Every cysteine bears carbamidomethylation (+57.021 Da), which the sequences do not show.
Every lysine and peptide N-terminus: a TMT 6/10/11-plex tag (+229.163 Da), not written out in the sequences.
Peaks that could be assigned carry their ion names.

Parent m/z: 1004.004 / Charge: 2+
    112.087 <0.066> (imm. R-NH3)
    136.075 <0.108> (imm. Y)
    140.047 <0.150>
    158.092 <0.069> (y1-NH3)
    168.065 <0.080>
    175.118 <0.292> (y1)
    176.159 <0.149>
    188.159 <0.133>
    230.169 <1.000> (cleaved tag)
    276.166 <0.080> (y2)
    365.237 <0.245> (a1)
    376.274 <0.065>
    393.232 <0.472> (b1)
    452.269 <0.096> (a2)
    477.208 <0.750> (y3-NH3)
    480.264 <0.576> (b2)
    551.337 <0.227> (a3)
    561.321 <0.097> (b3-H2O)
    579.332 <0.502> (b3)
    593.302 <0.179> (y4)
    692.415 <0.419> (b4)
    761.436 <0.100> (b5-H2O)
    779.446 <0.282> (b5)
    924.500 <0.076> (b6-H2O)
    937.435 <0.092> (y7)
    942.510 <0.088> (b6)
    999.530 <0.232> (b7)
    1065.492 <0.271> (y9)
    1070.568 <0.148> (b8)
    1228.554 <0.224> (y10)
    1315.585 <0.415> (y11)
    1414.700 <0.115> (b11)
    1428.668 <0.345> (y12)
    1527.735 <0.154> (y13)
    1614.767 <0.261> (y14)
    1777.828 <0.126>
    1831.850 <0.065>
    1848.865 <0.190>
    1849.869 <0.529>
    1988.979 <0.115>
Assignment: YSVLSYGASQEVW[Dioxidation]TR - 90%
PTMs: dioxidation on W13 | Theoretical neutral mass: 2005.9948 Da | Share of listed intensity explained: 83% | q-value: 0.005 | Organism: Nematostella vectensis | Precursor neutral mass: 2005.993 Da | Residues whose order the peaks leave open: S9-E11, V12-W13

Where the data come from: Derived from Nematostella vectensis. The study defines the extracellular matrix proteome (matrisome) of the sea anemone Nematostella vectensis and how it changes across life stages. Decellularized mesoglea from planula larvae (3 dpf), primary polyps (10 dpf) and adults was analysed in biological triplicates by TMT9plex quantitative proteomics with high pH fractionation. Sample conditions: material: decellularized mesoglea (extracellular matrix). The digestion used trypsin. Analysis was carried out on Q Exactive.